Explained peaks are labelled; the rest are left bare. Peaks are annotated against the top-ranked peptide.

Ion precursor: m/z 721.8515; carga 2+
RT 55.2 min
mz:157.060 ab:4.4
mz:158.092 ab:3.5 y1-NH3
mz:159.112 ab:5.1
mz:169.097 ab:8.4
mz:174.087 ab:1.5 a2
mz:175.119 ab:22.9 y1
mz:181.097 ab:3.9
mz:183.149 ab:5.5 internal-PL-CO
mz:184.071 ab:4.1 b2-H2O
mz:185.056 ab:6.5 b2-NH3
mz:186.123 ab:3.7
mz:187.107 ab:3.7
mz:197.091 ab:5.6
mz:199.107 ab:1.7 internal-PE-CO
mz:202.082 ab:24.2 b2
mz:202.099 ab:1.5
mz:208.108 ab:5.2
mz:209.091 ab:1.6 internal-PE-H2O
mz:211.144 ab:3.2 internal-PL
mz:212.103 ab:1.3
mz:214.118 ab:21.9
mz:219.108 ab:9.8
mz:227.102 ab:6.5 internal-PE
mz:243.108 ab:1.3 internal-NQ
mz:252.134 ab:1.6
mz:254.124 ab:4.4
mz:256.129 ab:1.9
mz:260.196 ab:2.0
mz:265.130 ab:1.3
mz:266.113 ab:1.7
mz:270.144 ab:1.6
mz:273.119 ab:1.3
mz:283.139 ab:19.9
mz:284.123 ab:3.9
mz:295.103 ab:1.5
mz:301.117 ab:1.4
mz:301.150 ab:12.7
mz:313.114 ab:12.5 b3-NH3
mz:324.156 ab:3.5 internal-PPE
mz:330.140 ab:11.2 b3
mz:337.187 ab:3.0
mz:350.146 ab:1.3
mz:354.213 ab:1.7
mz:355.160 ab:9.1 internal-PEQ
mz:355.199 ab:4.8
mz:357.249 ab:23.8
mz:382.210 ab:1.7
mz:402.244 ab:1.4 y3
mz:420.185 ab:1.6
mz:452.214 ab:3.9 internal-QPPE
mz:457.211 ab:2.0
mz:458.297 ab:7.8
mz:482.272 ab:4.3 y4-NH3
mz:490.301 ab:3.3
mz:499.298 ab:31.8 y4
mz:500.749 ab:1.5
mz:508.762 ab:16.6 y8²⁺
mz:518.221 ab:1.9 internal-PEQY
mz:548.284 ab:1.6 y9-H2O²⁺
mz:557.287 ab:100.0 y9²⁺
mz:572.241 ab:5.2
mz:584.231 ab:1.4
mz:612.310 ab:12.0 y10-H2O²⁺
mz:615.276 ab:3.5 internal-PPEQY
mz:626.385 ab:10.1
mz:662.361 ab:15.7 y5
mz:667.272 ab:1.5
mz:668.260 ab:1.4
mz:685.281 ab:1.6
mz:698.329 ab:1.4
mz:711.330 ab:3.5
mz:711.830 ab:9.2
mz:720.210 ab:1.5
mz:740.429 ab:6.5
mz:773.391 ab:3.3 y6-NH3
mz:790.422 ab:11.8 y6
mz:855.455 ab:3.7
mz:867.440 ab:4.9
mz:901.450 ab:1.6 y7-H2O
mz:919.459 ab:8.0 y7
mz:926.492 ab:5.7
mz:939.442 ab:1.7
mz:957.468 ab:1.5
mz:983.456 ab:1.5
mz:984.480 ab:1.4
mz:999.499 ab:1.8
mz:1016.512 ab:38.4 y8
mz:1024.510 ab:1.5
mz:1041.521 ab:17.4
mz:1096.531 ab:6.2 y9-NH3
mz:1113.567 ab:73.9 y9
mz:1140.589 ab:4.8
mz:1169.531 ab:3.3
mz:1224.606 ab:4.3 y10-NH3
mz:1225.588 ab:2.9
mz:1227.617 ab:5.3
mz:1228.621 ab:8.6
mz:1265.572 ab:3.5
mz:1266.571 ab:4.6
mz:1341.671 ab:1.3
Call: SNQPPEQYPLNR
Reliability: 99%
Alternatives: none in contention
Mass error: -4.5 ppm | Explained intensity: 60% | Backbone bonds with an ion: 9 of 11 | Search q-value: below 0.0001 | Source protein: Outer membrane lipoprotein carrier protein LolA, putative (SPO3415, Q5LMZ7) | Protein positions: 90-101 | Measured neutral mass: 1441.688 Da | Residues the ladder does not order: S1-N2, L10-N11
Looks chimeric with: VNSVDADNPATPIK/2 at m/z 720.87, with b2 214.118, y2 260.196, b3 301.150, y3 357.249, y4 458.297, y6 626.385, y7 740.429, y8 855.455, y9 926.492, y10 1041.521, y11 1140.589, y12 1227.617, y13 1341.671

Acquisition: Species listed for the study: Alteromonas macleodii and Ruegeria pomeroyi DSS-3. The proteins underwent trypsin digestion. Instrument used: Orbitrap Fusion.